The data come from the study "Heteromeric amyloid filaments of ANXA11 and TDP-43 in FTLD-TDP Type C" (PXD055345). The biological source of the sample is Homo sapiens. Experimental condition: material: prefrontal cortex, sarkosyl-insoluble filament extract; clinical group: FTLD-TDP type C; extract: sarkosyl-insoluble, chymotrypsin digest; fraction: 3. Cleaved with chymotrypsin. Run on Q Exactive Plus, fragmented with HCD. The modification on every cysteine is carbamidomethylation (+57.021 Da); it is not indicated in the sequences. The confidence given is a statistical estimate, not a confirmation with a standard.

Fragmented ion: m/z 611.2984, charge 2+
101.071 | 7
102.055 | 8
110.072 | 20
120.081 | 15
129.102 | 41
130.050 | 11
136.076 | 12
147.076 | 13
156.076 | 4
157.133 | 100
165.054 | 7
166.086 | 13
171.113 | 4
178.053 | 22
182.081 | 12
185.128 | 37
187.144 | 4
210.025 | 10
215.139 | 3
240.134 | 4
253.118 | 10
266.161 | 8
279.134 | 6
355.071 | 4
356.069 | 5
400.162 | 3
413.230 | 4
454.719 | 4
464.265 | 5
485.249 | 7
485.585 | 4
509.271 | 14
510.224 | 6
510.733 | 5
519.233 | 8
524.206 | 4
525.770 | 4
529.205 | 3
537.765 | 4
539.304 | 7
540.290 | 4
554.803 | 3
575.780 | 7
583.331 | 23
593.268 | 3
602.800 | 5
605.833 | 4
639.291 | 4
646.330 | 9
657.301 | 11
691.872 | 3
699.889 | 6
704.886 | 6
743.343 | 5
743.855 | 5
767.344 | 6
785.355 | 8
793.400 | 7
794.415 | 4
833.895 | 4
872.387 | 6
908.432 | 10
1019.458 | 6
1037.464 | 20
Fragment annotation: y1 +F 166.086, y2 +S 253.118, y4 +KQ 509.271, y5 +H 646.330, y6 +F 793.400, y7 +D 908.432, y7++ 454.719, y8 +E 1037.464, y8++ 519.233, y9++ +I 575.780, b2 +AI 185.128, b8++ 485.249, y8-H2O 1019.458, y8-H2O++ 510.224, a2 157.133, int. HK 266.161, int. DFH 400.162, int. FHK 413.230, int. EDFH 529.205, immonium Q 101.071, immonium E 102.055, immonium H 110.072, immonium F 120.081
Candidate peptides:
#1 AIEDFHKQSF [confident]
Modified residues: none | Theoretical neutral mass: 1220.5826 Da | Bond coverage: 8 of 9 | Source protein: Cytoplasmic FMR1-interacting protein 2 (CYFIP2, Q96F07) | Protein's organism: Homo sapiens | Neutral mass: 1220.582 Da | Order not shown by the fragments: K7-Q8